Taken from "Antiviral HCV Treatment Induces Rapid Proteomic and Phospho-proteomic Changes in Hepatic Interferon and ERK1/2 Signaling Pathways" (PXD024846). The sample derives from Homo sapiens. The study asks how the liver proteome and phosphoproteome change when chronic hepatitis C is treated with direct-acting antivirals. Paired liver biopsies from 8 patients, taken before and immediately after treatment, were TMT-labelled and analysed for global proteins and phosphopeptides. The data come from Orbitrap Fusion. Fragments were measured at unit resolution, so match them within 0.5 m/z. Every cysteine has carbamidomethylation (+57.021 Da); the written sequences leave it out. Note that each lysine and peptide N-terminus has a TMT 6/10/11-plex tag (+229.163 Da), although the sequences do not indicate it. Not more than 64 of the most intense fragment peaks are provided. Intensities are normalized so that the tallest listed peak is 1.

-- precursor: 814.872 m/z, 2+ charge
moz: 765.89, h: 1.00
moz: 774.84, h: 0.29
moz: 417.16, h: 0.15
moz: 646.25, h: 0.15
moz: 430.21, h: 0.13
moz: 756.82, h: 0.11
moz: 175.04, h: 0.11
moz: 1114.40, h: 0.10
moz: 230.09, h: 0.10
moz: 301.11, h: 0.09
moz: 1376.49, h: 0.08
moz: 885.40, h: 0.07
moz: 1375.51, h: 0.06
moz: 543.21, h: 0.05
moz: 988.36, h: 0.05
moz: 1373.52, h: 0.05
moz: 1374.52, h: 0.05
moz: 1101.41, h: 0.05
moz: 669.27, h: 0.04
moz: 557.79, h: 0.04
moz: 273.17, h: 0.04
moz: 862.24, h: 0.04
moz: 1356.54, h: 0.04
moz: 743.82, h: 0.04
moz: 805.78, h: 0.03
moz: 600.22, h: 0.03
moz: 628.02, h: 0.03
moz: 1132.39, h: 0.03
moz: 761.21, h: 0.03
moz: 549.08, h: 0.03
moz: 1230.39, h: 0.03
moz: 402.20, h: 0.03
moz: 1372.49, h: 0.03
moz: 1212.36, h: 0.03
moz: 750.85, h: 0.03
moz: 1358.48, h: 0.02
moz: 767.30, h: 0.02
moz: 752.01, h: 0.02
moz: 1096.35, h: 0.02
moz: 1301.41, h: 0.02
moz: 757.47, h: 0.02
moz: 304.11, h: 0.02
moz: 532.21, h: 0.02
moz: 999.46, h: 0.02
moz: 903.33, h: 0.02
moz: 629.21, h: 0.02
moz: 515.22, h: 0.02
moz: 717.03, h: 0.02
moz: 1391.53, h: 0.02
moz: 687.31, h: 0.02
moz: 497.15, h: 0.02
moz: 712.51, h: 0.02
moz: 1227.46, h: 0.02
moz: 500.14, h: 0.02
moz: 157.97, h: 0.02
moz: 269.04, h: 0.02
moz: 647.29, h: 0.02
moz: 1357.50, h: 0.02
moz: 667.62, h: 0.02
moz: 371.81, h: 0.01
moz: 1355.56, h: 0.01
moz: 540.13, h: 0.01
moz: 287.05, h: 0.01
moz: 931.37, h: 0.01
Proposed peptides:
  AELGS[+79.9663]TDNDLER	very likely, 95%
  AELGST[+79.9663]DNDLER	long shot, 5%
Modified residues: phosphorylation on S5; Formula: C60[13C]4H107N17[15N]O29P; Intensity explained: 64%; Organism: Homo sapiens; Order not shown by the fragments: G4-S5
Fragment annotation (best match): 765.89 [precursor-98^2] | 417.16 [y3] | 646.25 [y5] | 430.21 [b2] | 175.04 [y1] | 1114.40 [b9-98] | 301.11 [b1] | 885.40 [b7-98] | 543.21 [b3] | 988.36 [y9-98] | 1101.41 [y10-98] | 669.27 [b5-98] | 273.17 [a1] | 862.24 [y7] | 1356.54 [b11-98] | 805.78 [precursor-18^2] | 761.21 [y6] | 1230.39 [y11-98] | 402.20 [a2] | 1212.36 [b9] | 767.30 [b5] | 304.11 [y2] | 532.21 [y4] | 999.46 [b8-98] | 1227.46 [b10-98] | 647.29 [y5 isotope] | 1357.50 [b11-98 isotope] | 931.37 [y8-98]